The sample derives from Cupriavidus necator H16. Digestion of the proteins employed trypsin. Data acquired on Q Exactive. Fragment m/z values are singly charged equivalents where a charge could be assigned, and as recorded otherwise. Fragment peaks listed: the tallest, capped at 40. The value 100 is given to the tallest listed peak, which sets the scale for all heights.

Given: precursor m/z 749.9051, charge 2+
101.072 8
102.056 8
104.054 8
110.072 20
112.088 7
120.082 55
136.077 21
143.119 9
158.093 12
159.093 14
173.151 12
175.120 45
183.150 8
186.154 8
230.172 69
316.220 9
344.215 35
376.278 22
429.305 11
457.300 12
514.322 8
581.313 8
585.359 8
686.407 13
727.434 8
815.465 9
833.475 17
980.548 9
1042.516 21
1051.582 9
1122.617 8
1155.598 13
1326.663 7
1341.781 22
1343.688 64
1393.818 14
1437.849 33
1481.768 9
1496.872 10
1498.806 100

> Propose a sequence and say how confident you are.
[TMT6plex]-NLGATFFAAMAR (high, 99%)

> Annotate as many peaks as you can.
[(104.054, "Imm-M"), (112.088, "Imm-R-NH3"), (120.082, "Imm-F"), (158.093, "y1-NH3"), (175.120, "y1"), (230.172, "whole tag"), (316.220, "a1"), (344.215, "b1"), (429.305, "a2"), (457.300, "b2"), (514.322, "b3"), (585.359, "b4"), (686.407, "b5"), (815.465, "b6-H2O"), (833.475, "b6"), (980.548, "b7"), (1042.516, "y10"), (1051.582, "b8"), (1122.617, "b9"), (1155.598, "y11"), (1498.806, "p")]

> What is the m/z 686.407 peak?
m/z 686.407, ion b5, the first 5 residues (NLGAT), charge 1+.

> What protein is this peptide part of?
Lipid-A-disaccharide synthase (lpxB, Q0KA29), residues 223 to 234.